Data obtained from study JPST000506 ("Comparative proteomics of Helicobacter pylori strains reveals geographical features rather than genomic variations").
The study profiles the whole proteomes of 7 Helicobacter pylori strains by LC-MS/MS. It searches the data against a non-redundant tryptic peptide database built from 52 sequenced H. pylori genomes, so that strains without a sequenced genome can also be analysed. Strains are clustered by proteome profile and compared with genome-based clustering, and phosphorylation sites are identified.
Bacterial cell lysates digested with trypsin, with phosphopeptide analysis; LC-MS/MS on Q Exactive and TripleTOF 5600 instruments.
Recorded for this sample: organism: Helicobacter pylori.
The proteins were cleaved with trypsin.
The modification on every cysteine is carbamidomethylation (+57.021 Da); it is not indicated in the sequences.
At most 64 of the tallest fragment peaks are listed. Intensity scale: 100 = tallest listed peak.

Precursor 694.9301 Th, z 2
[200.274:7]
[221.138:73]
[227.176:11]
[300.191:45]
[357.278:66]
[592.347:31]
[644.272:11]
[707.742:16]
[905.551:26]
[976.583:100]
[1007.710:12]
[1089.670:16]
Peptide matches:
1. SVLIASLLGAFGLK (0.90)
Elemental formula: C66H113N15O17; Calculated monoisotopic mass: 1387.8439 Da; Precursor mass error: +1.3 ppm; Intensity explained: 55%; Protein: DNA repair protein RecN (recN, O25943); Organism: Helicobacter pylori; Measured neutral mass: 1387.846 Da; Order not shown by the fragments: S1-L3, S6-L8, G9-K14
Annotation: 227.176: internal-LI | 300.191: b(3) | 592.347: y(6) | 905.551: y(9) | 976.583: y(10) | 1089.670: y(11)